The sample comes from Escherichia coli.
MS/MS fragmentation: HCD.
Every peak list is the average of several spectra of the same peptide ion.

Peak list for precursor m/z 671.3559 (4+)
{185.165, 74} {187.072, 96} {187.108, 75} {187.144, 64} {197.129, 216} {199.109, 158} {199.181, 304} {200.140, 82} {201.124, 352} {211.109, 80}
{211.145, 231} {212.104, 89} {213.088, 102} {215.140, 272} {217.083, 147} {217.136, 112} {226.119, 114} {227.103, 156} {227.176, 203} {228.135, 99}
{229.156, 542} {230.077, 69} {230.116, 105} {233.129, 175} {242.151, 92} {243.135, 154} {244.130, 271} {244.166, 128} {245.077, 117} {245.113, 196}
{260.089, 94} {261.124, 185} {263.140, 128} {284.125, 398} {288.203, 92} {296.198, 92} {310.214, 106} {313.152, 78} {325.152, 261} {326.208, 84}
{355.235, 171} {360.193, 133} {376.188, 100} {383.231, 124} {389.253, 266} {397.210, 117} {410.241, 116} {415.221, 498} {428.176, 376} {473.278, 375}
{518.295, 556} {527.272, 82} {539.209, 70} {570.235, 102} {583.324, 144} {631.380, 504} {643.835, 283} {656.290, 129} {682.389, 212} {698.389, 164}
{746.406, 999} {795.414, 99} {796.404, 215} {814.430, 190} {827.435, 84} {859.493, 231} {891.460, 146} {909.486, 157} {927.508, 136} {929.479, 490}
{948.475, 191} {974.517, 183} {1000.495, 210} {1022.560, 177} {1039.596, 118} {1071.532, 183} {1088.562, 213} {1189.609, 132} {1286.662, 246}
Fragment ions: {"y2": 288.20, "y3": 389.25, "y4": 518.30, "y5": 631.38, "y6": 746.41, "y7": 859.49, "y8": 974.52, "y9": 1088.56, "y10": 1189.61, "y11": 1286.66, "y11++": 643.84, "b2": 227.18, "b3": 355.24, "b7": 682.39, "b10": 1039.60, "y9-NH3": 1071.53, "b8-H2O": 795.41, "b8-NH3": 796.40, "b9-NH3": 909.49, "a2": 199.18, "int. PTN": 313.15, "int. PTND": 428.18, "int. PTNDLD": 656.29}
Sequence: LLQVGGNMLLLDEPTNDLDIETLR
Match confidence: firm
Modifications: none
Elemental formula: C116H196N30O40S
Theoretical neutral mass: 2681.3946 Da
Backbone bonds with an ion: 14 of 23
Species: Escherichia coli
Order taken from the database: V4-N7, M8-L10, L11-E13, L23-R24